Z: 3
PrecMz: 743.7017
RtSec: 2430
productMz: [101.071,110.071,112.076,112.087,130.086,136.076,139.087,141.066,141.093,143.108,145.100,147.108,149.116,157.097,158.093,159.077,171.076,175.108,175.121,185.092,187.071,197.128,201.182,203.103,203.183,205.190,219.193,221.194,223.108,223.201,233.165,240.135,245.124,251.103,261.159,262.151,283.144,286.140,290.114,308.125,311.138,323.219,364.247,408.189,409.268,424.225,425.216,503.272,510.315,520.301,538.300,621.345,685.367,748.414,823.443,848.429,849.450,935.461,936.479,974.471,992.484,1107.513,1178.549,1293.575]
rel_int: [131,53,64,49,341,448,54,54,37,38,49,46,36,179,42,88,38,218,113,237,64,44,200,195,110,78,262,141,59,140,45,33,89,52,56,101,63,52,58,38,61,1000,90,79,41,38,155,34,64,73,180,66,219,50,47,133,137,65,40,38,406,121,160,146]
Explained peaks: imm Q 101.07, imm R-NH3 112.09, imm Y 136.08, y1-NH3 158.09, y1 175.12, y2-NH3 245.12, y2 262.15, internal GSY-H2O 290.11, internal GSY 308.13, y3-NH3 408.19, internal YFL 424.23, y3 425.22, y4 538.30, y5 685.37, b5 823.44, y6 848.43, y7 935.46, y8-H2O 974.47, y8 992.48, y9 1107.51, y10 1178.55, y11 1293.58
Match: [+304.2054]-TTTSQLDADGSYFLYSR (99%)
Modifications: an iTRAQ 8-plex tag on the N-terminus; Precursor error: -3.2 ppm; Residues whose order the peaks leave open: T1-Q5

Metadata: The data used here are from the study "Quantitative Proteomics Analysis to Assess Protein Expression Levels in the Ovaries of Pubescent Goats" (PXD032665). Sample source (organism): Capra hircus. Experimental condition: strain: Anhui white goat; material: ovary; itraq mix: prepubertal and pubertal ovaries. Cleavage enzyme: trypsin. Measured on Q Exactive HF.